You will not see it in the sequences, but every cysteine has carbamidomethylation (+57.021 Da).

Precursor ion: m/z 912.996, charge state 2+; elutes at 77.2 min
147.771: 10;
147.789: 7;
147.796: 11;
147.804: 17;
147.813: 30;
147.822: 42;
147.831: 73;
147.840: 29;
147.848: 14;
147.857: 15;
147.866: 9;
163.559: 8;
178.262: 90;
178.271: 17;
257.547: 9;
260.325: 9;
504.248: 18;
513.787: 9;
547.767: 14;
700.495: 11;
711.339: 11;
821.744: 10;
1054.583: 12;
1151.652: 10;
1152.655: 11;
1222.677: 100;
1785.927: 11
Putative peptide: VSGIM(ox)VPAPIQDLEALR
Match confidence: tentative, 60%
Ion assignments:
1054.583 → y9
1222.677 → y11 +PA
504.248 → b5

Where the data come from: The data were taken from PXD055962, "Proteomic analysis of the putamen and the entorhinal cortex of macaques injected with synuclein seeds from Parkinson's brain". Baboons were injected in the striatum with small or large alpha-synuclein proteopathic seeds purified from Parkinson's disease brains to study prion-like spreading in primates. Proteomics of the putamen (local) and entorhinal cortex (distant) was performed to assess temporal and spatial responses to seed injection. Recorded for this sample: organism: Papio (baboon). The peptides result from digestion with trypsin. The fragmentation method was HCD, and the measurements were made on Orbitrap Fusion Lumos.